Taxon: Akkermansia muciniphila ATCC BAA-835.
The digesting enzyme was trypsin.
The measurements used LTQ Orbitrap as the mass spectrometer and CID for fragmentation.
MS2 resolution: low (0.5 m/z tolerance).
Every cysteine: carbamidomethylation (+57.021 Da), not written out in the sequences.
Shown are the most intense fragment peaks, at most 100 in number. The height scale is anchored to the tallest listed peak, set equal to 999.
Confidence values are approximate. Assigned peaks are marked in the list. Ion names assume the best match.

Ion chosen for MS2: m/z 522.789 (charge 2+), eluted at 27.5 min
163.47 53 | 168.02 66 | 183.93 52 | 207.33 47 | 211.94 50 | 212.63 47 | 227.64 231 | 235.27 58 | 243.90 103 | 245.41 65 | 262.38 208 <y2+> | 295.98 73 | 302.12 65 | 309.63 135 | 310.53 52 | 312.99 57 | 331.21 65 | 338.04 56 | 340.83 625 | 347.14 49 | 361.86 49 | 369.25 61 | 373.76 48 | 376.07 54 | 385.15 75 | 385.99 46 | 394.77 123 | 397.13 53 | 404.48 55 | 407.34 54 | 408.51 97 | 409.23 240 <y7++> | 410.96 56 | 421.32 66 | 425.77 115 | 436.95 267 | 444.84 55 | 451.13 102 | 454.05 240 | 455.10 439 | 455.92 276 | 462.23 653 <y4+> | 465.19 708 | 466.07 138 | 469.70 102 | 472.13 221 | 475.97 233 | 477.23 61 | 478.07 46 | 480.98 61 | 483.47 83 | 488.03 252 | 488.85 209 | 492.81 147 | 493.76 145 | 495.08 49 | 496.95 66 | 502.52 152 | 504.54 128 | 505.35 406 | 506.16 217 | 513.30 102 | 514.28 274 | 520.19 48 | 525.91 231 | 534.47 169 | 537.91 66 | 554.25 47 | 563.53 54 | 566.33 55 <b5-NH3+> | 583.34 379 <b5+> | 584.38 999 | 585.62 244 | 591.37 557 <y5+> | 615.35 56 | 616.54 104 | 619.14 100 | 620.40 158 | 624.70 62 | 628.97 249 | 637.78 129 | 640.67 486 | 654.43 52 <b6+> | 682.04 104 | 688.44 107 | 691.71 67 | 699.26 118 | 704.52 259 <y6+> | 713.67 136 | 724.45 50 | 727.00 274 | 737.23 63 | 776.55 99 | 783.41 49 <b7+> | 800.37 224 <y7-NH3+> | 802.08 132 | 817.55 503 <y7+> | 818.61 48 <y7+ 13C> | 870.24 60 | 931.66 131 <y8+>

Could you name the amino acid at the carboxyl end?
R, that is, arginine.

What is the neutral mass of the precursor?
1043.563 Da, obtained as 2 × (m/z − 1.00728).

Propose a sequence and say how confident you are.
LNILEAESR (0.99)